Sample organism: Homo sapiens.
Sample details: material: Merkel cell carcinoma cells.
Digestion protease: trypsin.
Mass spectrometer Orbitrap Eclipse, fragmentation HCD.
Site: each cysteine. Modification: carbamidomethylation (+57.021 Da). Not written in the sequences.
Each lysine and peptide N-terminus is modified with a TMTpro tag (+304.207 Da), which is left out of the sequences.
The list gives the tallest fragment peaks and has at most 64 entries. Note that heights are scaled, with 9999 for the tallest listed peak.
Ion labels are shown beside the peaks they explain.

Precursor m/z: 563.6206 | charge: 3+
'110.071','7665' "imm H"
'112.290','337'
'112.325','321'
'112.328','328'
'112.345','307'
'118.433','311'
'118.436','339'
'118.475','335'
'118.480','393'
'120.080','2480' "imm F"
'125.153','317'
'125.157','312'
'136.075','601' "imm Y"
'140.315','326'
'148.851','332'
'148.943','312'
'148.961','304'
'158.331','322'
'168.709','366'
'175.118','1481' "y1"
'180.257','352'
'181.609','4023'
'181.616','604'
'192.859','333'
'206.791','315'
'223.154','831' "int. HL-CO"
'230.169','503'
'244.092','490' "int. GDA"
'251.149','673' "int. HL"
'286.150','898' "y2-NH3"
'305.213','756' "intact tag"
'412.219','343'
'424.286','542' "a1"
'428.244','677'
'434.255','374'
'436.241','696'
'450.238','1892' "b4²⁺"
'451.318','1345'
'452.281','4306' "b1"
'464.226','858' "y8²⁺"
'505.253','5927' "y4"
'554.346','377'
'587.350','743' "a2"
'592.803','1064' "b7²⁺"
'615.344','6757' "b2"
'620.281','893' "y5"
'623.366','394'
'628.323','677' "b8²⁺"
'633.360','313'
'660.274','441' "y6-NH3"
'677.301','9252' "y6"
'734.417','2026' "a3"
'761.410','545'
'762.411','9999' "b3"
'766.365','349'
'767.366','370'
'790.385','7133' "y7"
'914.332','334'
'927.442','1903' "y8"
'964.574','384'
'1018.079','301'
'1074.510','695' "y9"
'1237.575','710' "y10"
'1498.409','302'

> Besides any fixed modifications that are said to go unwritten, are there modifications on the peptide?
No reportable modification.

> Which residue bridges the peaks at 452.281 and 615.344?
For a gap of 163.063, the match is tyrosine (Y), with residue mass 163.063.

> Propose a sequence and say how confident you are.
FYFHLGDAMQR - secure

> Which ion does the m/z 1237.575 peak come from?
The annotation at m/z 1237.575 is y10, which stands for the last 10 residues (YFHLGDAMQR), charge 1+.

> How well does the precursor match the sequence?
Calculation gives m/z 563.6228, hence an error of -3.9 ppm.